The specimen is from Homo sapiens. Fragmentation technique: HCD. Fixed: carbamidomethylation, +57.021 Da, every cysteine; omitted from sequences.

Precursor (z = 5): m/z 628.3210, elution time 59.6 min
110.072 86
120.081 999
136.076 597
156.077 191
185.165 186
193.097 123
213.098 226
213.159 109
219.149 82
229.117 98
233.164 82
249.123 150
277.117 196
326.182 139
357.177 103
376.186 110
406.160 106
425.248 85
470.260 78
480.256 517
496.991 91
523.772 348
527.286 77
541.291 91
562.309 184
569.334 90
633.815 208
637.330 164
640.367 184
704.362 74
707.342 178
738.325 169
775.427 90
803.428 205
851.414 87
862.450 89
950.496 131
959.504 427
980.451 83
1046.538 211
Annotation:
* 156.08 = y1
* 213.10 = y2
* 326.18 = y3
* 425.25 = y4
* 562.31 = y5
* 775.43 = y7
* 862.45 = y8
* 959.50 = y9
* 480.26 = y9^2
* 1046.54 = y10
* 523.77 = y10^2
* 633.82 = y12^2
* 707.34 = y13^2
* 213.16 = b2
* 470.26 = b5
* 569.33 = b6
* 640.37 = b7
* 803.43 = b8
* 950.50 = b9
* 185.17 = a2
* 229.12 = int EV
* 249.12 = int EF-CO
* 277.12 = int EF
* 357.18 = int VGAE
* 376.19 = int FVE
* 110.07 = imm(H)
* 120.08 = imm(F)
* 136.08 = imm(Y)
Best match: IVGAEVAYFVEFLQSAFGYSPSNVHVIGH
Estimated confidence: 0.99
Runners-up: none found
Modifications: none
Mass error: +0.9 ppm
Intensity explained: 83%
Cleavages seen: 17 of 28
Source protein: Pancreatic triacylglycerol lipase (PNLIP, P16233)
Species: Homo sapiens
Measured neutral mass: 3136.569 Da
Order not fixed by the main ion series: I1-V2, G3-E5, V10-A16, G18-Y19, N23-V24